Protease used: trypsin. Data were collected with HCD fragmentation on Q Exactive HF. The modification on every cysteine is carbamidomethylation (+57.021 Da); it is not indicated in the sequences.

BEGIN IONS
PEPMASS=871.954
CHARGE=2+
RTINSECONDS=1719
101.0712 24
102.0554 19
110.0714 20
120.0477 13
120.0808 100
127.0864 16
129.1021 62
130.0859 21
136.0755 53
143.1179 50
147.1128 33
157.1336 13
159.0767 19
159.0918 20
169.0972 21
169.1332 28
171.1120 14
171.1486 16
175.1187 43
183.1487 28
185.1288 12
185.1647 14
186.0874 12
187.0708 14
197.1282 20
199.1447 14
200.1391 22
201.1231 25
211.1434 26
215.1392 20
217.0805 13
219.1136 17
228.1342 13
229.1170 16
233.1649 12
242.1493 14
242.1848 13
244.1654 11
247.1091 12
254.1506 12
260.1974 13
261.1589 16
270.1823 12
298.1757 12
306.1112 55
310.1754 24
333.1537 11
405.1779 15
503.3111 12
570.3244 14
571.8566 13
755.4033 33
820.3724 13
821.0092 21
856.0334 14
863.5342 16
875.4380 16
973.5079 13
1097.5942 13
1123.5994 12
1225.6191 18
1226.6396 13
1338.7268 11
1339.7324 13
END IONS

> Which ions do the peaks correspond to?
101.07 is imm. Q | 102.06 is imm. E | 120.08 is imm. F | 129.10 is y1-H2O+ | 130.09 is y1-NH3+ | 136.08 is imm. Y | 147.11 is y1+ | 159.08 is b2+ | 306.11 is b3+ | 310.18 is y2+ | 333.15 is internal GQF | 405.18 is b4+ | 570.32 is y4+ | 755.40 is y6+ | 1338.73 is y11+ | 1339.73 is y11+ 13C

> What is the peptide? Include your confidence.
SAM[Oxidation]VLEDLIGQFLYK (confidence 0.99)

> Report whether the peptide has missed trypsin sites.
No.

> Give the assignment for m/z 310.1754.
The peak at m/z 310.1754 is y2+: the last 2 residues (YK), charge 1+.